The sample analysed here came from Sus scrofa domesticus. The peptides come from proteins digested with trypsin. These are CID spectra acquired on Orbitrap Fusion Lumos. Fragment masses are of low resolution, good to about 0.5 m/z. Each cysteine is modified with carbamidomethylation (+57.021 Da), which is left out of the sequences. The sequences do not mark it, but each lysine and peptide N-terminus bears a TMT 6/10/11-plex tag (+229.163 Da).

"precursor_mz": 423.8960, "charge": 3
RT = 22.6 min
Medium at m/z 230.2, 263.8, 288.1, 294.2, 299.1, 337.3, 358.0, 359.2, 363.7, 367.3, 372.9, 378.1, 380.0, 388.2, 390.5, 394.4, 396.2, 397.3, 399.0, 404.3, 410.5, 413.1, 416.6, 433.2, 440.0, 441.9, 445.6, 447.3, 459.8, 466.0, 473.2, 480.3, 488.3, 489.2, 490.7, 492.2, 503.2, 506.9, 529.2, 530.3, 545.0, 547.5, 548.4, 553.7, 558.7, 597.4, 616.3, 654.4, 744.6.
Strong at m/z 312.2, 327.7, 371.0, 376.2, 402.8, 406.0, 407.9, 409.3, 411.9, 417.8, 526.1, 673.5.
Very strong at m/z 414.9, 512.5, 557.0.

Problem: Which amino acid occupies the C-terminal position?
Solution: Arginine, symbol R.

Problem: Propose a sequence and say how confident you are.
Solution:
#1 ESGLGAVDHR (high)

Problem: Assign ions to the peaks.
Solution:
294.2  y2-H2O
312.2  y2
327.7  y6²⁺
337.3  b5²⁺
372.9  b6²⁺
417.8  parent-H2O³⁺
503.2  b3
526.1  y4
597.4  y5
616.3  b4
654.4  y6

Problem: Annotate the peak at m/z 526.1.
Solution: That peak, m/z 526.1, is y4: the last 4 residues (VDHR), charge 1+.

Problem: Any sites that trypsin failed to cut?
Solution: No, none.